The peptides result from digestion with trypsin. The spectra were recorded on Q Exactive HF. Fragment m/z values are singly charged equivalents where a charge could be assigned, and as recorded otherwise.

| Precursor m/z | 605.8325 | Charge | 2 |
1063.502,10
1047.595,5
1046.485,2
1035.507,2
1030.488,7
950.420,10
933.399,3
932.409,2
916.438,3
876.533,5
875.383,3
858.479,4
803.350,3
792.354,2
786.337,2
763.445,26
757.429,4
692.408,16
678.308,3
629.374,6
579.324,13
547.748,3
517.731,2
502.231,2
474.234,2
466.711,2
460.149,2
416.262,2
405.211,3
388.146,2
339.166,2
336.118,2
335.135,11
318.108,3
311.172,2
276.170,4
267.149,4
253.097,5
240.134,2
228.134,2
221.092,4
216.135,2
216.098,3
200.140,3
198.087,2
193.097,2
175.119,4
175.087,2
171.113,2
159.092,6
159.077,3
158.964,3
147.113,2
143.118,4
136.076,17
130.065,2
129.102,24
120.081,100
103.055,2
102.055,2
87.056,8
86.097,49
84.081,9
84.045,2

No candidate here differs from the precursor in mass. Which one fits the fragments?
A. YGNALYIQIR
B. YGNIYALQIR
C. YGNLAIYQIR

The answer is C, YGNLAIYQIR. Ion matches (b and y): 7 for A, 7 for B and 9 for C.

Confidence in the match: 0.99
What each peak is: 84.05 immonium Q-NH3 | 86.10 immonium L/I | 87.06 immonium N | 136.08 immonium Y | 175.12 y1 | 193.10 a2 | 221.09 b2 | 318.11 b3-NH3 | 335.14 b3 | 405.21 internal IYQ | 416.26 y3 | 502.23 b5-NH3 | 579.32 y4 | 692.41 y5 | 763.45 y6 | 876.53 y7 | 1047.60 y9